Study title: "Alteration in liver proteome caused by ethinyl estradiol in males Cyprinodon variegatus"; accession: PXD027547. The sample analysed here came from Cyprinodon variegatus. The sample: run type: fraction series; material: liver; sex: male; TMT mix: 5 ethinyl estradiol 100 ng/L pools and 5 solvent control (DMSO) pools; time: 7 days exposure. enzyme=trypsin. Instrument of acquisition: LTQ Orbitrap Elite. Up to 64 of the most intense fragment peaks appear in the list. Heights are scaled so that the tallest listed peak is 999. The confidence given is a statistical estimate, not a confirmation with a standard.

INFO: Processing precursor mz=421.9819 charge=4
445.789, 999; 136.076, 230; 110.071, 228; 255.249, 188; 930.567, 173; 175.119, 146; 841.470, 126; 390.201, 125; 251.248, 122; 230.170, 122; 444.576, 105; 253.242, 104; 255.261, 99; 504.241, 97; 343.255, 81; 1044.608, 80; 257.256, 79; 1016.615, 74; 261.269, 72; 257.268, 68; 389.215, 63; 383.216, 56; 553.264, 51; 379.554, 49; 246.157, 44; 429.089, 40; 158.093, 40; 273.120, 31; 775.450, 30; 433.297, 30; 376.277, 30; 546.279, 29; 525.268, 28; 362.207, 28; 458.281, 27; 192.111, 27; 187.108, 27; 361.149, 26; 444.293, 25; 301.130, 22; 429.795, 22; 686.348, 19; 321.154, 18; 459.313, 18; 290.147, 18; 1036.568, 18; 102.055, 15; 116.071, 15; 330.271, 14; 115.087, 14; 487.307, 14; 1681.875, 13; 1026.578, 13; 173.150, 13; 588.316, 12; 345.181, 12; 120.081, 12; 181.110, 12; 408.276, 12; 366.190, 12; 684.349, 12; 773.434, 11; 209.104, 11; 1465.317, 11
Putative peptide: (+229.16)-IDK(+229.16)DNHDVDR - 0.99
PTMs: a TMT 6/10/11-plex tag on the N-terminus and a TMT 6/10/11-plex tag on K3
Calculated mass: 1683.8946 Da
Precursor error: +2.3 ppm
Bonds covered: 9 of 9
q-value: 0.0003
Neutral mass: 1683.898 Da
Residues the ladder does not order: none
Ions assigned:
* 110.07 = Imm-H
* 158.09 = y1-NH3
* 175.12 = y1
* 230.17 = cleaved tag
* 273.12 = y2-NH3
* 290.15 = y2
* 321.15 = y5++
* 343.26 = b1
* 389.22 = y3
* 408.28 = b3++
* 458.28 = b2
* 504.24 = y4
* 588.32 = internal-DK(+229.16)D
* 930.57 = b4
* 1016.62 = a5
* 1044.61 = b5